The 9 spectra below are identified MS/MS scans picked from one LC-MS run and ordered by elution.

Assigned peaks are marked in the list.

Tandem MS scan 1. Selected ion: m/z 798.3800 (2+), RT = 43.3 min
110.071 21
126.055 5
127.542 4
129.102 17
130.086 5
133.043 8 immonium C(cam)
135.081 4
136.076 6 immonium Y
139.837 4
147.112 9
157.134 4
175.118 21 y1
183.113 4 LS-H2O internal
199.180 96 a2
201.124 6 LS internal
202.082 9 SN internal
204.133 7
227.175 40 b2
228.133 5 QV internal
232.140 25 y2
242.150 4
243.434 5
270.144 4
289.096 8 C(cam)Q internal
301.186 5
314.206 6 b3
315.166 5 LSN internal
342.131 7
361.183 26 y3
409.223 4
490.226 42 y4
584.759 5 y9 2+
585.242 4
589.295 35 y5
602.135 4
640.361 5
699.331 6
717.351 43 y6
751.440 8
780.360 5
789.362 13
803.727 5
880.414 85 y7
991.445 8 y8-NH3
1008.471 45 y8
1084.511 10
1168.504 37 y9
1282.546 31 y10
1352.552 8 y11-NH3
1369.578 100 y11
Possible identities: {"ILSNC(cam)QYQVEEGR": 0.99}
Monoisotopic mass: 1594.7410 Da | Bonds covered: 11 of 12 | Taxon: Homo sapiens | Observed mass: 1594.745 Da | Order not shown by the fragments: none

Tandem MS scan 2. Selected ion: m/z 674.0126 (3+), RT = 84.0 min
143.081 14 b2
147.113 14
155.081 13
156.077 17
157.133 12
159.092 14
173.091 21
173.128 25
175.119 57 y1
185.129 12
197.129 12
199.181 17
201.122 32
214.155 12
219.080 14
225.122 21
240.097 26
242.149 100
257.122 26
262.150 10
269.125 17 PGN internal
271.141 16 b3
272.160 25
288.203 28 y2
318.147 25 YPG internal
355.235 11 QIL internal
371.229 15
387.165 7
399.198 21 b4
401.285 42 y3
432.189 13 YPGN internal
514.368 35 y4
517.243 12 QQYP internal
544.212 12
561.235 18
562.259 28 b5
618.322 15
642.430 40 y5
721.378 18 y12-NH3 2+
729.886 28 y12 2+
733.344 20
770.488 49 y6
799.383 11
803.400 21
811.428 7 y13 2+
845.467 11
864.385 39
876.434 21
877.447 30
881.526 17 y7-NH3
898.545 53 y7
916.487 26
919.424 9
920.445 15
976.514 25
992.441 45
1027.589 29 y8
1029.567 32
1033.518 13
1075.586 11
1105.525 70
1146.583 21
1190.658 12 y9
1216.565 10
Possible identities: {"AAQQYPGNYEQQQILIR": 0.99}
Monoisotopic mass: 2019.0174 Da | Bonds covered: 13 of 16 | Taxon: Homo sapiens | Observed mass: 2019.016 Da | Order not shown by the fragments: P6-N8

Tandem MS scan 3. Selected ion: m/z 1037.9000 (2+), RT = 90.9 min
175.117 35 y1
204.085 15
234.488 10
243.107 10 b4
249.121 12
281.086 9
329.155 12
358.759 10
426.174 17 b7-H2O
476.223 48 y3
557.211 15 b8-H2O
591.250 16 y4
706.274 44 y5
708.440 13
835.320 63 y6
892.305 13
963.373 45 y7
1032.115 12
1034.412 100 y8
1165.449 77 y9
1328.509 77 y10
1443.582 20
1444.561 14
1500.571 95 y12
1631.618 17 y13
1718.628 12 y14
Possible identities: {"GAGGGGSMGDYMAQEDDWDR": 0.99}
Monoisotopic mass: 2073.7793 Da | Bonds covered: 13 of 19 | Taxon: Homo sapiens | Observed mass: 2073.785 Da | Order not shown by the fragments: G1-G4, G9-D10, W18-D19

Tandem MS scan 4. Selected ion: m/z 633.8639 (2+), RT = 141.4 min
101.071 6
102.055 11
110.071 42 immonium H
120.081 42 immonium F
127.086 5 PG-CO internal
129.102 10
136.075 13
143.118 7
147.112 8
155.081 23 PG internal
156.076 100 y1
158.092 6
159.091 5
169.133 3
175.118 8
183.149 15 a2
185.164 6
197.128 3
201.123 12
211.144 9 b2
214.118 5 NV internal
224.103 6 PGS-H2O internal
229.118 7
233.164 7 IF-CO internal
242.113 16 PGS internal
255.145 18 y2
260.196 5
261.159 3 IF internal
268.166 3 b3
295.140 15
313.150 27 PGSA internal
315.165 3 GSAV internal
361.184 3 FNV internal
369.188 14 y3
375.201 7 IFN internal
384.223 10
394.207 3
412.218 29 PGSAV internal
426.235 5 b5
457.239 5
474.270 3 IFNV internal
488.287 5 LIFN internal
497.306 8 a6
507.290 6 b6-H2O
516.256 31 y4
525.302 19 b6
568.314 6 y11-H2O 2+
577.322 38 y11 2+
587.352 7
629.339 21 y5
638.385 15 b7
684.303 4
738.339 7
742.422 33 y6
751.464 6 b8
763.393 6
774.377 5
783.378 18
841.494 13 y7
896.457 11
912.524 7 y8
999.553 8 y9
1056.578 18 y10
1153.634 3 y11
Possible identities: {"IPGSAVLIFNVH": 0.99}
Monoisotopic mass: 1265.7132 Da | Bonds covered: 11 of 11 | Taxon: Homo sapiens | Observed mass: 1265.713 Da | Order not shown by the fragments: none

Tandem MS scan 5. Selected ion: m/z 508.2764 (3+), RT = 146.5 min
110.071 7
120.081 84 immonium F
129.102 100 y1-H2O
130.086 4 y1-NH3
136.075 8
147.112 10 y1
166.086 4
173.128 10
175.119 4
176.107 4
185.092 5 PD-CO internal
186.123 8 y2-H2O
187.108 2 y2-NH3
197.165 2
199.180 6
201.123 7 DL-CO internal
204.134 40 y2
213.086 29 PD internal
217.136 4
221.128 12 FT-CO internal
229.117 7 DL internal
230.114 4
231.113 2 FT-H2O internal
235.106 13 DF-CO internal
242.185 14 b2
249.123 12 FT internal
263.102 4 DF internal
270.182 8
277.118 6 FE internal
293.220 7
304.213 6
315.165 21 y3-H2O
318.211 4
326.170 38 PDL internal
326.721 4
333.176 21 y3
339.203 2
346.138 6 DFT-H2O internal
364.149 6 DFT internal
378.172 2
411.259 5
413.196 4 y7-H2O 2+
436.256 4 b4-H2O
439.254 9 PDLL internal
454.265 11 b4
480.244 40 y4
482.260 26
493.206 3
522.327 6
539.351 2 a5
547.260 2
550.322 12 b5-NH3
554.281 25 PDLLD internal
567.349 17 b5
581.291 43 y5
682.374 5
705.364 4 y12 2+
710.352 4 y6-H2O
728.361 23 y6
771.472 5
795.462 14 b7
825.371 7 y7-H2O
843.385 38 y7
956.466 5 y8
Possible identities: {"LKPDLLDFTFEGK": 0.99}
Monoisotopic mass: 1521.8079 Da | Bonds covered: 11 of 12 | Observed mass: 1521.807 Da | Order not shown by the fragments: P3-D4

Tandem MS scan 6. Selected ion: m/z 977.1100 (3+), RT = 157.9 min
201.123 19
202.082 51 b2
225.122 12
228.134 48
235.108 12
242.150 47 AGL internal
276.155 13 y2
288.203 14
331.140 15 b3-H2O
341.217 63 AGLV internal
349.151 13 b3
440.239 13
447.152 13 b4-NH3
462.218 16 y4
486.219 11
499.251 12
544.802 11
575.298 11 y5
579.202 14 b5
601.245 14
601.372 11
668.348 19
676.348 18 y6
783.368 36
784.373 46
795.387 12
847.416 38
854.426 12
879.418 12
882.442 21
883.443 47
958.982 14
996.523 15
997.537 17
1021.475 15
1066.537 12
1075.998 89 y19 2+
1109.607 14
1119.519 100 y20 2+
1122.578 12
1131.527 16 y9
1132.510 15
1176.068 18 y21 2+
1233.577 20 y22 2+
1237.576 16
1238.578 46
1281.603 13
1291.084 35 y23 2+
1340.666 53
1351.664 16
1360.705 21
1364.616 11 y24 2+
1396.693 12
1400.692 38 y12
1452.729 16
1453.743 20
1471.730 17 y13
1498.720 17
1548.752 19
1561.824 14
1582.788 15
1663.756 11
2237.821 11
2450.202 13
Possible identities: {"NSFDDLSPDC(cam)LGHAGLVYEYTLGEEK": 0.99}
Monoisotopic mass: 2928.3124 Da | Bonds covered: 13 of 25 | Taxon: Homo sapiens | Observed mass: 2928.308 Da | Order not shown by the fragments: N1-S2, P8-H13, G15-V17, Y18-Y20, G23-E24, E25-K26

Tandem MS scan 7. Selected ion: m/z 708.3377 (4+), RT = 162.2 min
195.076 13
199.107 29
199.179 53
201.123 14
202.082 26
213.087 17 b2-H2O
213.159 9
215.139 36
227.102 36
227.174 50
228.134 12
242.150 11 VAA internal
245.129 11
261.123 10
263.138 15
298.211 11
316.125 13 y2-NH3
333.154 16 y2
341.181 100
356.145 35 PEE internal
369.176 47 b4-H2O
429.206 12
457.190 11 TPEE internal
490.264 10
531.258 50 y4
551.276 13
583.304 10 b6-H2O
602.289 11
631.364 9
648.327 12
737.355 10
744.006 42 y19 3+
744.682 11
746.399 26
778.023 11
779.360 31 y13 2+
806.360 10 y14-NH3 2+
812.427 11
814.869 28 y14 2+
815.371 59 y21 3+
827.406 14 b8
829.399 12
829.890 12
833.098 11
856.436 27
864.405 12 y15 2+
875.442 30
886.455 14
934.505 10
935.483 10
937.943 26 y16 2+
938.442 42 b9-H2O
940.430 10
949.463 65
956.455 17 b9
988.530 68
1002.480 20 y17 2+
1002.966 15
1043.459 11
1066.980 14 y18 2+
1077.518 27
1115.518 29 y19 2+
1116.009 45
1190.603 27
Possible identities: {"ETGVITPEEFVAAGDHLVHHC(cam)PTWQ": 0.90}
Monoisotopic mass: 2829.3181 Da | Bonds covered: 10 of 24 | Taxon: Homo sapiens | Observed mass: 2829.322 Da | Order not shown by the fragments: E1-V4, I5-T6, A13-C21, P22-T23, W24-Q25

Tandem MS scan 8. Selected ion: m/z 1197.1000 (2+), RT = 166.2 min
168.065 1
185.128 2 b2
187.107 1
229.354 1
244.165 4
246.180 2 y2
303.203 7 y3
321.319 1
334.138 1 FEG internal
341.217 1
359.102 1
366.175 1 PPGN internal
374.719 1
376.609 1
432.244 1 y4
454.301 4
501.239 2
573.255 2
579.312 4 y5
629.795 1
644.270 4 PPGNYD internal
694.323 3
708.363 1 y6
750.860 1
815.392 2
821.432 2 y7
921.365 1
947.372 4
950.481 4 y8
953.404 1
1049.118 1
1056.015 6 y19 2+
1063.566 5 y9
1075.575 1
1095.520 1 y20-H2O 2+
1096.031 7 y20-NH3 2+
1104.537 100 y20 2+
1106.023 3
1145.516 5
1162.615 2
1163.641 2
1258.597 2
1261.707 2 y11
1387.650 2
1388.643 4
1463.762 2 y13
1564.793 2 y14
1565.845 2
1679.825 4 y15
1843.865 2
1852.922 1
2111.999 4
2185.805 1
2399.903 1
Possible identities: {"IAPPGNYDTSDVVLELEFEGVK selected as M+1": 0.90}
Monoisotopic mass: 2391.1846 Da | Bonds covered: 14 of 21 | Taxon: Homo sapiens | Observed mass: 2392.185 Da (M+1 peak) | Order not shown by the fragments: I1-A2, P4-Y7, S10-D11, V21-K22

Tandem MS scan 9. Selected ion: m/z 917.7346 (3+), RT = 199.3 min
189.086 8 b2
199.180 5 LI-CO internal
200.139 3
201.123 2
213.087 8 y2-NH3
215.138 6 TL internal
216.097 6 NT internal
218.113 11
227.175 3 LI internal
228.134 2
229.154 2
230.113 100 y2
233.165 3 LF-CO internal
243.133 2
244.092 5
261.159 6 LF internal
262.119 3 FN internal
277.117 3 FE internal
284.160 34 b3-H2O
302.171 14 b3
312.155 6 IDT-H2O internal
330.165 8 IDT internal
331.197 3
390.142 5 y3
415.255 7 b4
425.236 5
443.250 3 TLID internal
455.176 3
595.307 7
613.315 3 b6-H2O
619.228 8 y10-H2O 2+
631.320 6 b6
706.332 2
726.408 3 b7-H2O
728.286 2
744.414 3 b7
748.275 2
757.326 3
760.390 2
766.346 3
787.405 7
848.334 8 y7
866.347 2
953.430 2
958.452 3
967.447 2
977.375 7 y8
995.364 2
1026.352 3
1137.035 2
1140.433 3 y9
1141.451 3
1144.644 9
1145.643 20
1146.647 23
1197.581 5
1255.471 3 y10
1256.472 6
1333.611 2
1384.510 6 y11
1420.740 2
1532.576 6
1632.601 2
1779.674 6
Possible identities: {"STLIDTLFNTNFEDYESSHFC(cam)PN": 0.99}
Monoisotopic mass: 2750.1806 Da | Bonds covered: 12 of 22 | Taxon: Homo sapiens | Observed mass: 2750.182 Da | Order not shown by the fragments: S1-T2, D5-T6, F8-F12, S17-F20, P22-N23

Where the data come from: Organism: Homo sapiens. The sample: material: cultured cells; medium: RPMI 1640 with 10% fetal calf serum. The fragments were produced by HCD.